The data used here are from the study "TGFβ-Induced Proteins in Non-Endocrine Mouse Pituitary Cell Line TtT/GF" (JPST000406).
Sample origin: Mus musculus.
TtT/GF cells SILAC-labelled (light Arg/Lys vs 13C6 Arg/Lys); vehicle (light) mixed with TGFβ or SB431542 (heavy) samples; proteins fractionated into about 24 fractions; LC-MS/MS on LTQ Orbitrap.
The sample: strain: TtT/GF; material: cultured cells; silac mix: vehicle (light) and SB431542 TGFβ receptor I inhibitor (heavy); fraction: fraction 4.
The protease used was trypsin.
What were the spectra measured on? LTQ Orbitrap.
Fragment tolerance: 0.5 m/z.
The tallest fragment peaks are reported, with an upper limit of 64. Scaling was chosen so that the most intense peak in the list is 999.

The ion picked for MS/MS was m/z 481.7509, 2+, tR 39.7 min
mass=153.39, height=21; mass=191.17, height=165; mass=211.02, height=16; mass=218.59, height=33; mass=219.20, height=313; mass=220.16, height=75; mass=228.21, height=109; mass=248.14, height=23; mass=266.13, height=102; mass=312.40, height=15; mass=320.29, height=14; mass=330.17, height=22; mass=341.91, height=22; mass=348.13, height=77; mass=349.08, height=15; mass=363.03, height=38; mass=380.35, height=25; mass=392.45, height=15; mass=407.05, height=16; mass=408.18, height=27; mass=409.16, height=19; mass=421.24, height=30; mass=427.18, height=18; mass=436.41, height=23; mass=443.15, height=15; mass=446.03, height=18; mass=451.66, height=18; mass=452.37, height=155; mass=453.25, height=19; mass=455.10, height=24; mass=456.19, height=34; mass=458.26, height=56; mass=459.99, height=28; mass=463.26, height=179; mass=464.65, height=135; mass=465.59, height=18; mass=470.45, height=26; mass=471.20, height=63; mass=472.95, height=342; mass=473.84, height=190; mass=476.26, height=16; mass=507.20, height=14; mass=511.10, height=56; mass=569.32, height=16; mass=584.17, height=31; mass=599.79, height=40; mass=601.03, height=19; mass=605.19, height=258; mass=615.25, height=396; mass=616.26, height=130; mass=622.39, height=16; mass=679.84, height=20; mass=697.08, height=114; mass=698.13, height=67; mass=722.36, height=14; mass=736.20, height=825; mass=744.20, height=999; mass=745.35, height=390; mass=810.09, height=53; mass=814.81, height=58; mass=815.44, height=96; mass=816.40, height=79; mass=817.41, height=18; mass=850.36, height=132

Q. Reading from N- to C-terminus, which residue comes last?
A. Lysine, symbol K.

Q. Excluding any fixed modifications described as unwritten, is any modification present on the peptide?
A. Yes, the peptide carries a heavy SILAC label on K8.

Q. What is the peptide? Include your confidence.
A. FAEYGEIK[Label:13C(6)]
Certainty: near certain

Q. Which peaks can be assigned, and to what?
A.
m/z 191.17: a2
m/z 219.20: b2
m/z 248.14: y2-H2O
m/z 266.13: y2
m/z 330.17: b3-H2O
m/z 348.13: b3
m/z 408.18: y7^2+
m/z 452.37: y4
m/z 453.25: y4 iso1
m/z 472.95: parent-H2O^2+
m/z 511.10: b4
m/z 615.25: y5
m/z 616.26: y5 iso1
m/z 697.08: b6
m/z 698.13: b6 iso1
m/z 744.20: y6
m/z 745.35: y6 iso1
m/z 810.09: b7
m/z 815.44: y7